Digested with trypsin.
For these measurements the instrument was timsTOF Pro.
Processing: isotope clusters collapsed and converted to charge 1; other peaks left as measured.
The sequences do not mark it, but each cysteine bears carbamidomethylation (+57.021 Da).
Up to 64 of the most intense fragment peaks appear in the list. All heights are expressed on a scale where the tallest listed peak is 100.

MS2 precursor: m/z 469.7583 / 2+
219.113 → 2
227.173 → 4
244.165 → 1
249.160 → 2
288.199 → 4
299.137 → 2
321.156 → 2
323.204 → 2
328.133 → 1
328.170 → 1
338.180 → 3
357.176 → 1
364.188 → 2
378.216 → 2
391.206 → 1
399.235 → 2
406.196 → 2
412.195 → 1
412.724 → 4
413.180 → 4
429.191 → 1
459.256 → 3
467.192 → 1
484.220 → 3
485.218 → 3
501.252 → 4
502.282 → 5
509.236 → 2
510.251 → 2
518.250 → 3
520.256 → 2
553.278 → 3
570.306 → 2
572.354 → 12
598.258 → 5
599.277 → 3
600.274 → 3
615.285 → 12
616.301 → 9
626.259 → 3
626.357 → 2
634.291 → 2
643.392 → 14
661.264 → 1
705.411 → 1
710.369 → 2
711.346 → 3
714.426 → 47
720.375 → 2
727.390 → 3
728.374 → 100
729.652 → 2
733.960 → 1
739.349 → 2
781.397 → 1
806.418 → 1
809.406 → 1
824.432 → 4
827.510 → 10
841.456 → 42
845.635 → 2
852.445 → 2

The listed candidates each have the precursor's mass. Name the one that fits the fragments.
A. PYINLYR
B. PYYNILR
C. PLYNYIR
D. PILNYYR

D, namely PILNYYR. In terms of matched b and y ions, the counts are 2 for A, 2 for B, 3 for C and 5 for D.

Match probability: 90%
Also possible: PLQVYYR (confidence 5%)
Marked peaks (top candidate): 227.173 (int. IL), 321.156 (y2-NH3), 338.180 (y2), 412.724 (y6-NH3++), 484.220 (y3-NH3), 501.252 (y3), 598.258 (y4-NH3), 615.285 (y4), 711.346 (y5-NH3), 728.374 (y5), 824.432 (y6-NH3), 841.456 (y6)